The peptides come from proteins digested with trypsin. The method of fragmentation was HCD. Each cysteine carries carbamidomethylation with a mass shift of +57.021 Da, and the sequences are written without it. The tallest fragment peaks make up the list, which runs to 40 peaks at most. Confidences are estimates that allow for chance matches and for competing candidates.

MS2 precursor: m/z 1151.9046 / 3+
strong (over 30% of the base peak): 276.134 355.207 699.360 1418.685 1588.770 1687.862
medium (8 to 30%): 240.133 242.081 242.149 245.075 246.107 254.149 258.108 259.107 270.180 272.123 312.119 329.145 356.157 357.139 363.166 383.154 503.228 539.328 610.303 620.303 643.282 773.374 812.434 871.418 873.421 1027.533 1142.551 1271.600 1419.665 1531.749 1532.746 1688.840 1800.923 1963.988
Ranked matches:
- FQSSAVSALQEAAEAYLVGLFEDTNLCAIHAK (confidence 50%)
- FQSSAVSALQEAAEAYLVGLFEDTNICAIHAK (confidence 50%)
The sequence fits with Ile and with Leu.
Peak identities (best match):
242.15 LQ internal
245.08 ED internal
246.11 SSA internal
258.11 QE internal
259.11 b2-17
270.18 LVG internal
272.12 EAA internal
276.13 b2
329.15 QEA internal
355.21 y3
363.17 b3
503.23 b5-18
539.33 y5
620.30 b6
699.36 y6
812.43 y7
1027.53 y9
1142.55 y10
1271.60 y11
1418.69 y12
1419.67 b14
1531.75 y13
1532.75 y13+i
1588.77 y14
1687.86 y15
1800.92 y16
1963.99 y17